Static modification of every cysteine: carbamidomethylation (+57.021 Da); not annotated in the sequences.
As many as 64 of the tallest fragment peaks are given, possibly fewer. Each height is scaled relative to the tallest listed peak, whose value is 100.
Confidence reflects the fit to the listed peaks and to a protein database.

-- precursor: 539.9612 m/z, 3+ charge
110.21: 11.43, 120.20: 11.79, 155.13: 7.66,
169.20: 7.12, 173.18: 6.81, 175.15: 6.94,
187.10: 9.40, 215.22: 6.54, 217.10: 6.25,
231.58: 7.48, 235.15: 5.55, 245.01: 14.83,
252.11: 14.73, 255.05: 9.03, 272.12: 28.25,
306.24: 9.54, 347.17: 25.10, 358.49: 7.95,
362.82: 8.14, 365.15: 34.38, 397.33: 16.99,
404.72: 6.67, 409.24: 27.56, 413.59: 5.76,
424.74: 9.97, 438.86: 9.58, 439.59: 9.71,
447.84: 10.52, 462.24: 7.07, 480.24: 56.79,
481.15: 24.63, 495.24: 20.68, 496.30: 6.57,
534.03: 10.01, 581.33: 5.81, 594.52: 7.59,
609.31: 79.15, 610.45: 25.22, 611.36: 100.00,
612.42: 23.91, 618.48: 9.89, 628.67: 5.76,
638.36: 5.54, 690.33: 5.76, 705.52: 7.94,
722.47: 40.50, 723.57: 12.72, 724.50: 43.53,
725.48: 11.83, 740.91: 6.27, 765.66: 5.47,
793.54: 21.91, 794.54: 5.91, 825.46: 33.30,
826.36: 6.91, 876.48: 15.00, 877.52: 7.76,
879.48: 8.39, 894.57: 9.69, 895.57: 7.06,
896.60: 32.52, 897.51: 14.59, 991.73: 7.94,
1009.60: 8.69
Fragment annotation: imm. H 110.21; imm. F 120.20; y1 175.15; b2-NH3 235.15; b2 252.11; y2 272.12; y5++ 306.24; b3-H2O 347.17; y6++ 362.82; b3 365.15; b7++ 397.33; y3 409.24; y7++ 413.59; b8-H2O++ 438.86; b8++ 447.84; y4 480.24; y4 isotope 481.15; parent-H2O+++ 534.03; a5 581.33; b5 609.31; b5 isotope 610.45; y5 611.36; y5 isotope 612.42; y11-H2O++ 618.48; b6-NH3 705.52; b6 or b13++ 722.47; y6 724.50; y6 isotope 725.48; y13++ 740.91; b7 793.54; b7 isotope 794.54; y7 825.46; y7 isotope 826.36; b8-H2O 876.48; y8-NH3 879.48; b8 894.57; b8 isotope 895.57; y8 896.60; y8 isotope 897.51; y9 1009.60
Leading candidate: HNIPFLATLMAHPR
Match probability: 99%
Formula: C74H116N22O17S
Theoretical neutral mass: 1616.8610 Da
Matched intensity: 81%
Backbone bonds with an ion: 12 of 13
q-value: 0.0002
Residues the ladder does not order: P4-F5

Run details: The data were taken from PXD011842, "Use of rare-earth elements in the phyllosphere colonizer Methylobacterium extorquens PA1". Organism of origin: Methylorubrum extorquens PA1. Conditions of this sample: strain: PA1; material: bacterial cells. The enzyme used for digestion was trypsin. Mass spectrometer: Orbitrap Fusion. Fragmentation method: HCD. Low-resolution MS/MS; allow 0.5 m/z on fragment masses.